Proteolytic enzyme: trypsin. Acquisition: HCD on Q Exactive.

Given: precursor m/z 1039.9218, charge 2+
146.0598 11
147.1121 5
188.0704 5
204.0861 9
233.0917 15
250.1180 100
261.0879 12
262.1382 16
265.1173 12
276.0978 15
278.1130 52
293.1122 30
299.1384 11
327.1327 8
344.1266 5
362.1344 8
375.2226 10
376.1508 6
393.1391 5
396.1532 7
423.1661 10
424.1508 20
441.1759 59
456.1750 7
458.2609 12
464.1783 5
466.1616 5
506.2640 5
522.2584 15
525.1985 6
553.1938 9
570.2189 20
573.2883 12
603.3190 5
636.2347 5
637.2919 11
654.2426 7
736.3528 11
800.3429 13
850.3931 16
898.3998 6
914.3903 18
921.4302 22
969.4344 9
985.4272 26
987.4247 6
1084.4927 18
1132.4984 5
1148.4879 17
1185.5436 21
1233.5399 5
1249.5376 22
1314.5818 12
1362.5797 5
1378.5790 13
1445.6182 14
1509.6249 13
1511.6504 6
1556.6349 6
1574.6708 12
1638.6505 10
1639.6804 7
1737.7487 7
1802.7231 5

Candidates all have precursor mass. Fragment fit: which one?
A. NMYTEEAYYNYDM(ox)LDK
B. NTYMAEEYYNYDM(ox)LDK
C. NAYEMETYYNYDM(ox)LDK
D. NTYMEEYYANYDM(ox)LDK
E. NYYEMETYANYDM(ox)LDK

Answer: E
The b and y ions that match come to 7 for A, 7 for B, 7 for C, 9 for D and 15 for E.

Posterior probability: 99%
Ions assigned: y_1 at 147.1121; y_2 at 262.1382; y_3 at 375.2226; y_4 at 522.2584; y_6 at 800.3429; y_7 at 914.3903; y_8 at 985.4272; y_9 at 1148.4879; y_10 at 1249.5376; y_11 at 1378.5790; y_12 at 1509.6249; y_13 at 1638.6505; b_2 at 278.1130; b_3 at 441.1759; b_4 at 570.2189; y_4-CH4SO at 458.2609; y_5-CH4SO at 573.2883; y_6-CH4SO at 736.3528; y_7-CH4SO at 850.3931; y_8-CH4SO at 921.4302; y_9-CH4SO at 1084.4927; y_10-CH4SO at 1185.5436; y_11-CH4SO at 1314.5818; y_12-CH4SO at 1445.6182; y_13-CH4SO at 1574.6708; b_2-NH3 at 261.0879; b_3-H2O at 423.1661; b_3-NH3 at 424.1508; b_4-NH3 at 553.1938; a_2 at 250.1180; internal TY at 265.1173; internal YE at 293.1122; internal YY-CO at 299.1384; internal YY at 327.1327; internal MET-H2O at 344.1266; internal MET at 362.1344; internal DM(ox)L at 376.1508; internal NYD at 393.1391; internal YYE at 456.1750; internal ANYD at 464.1783; internal METY at 525.1985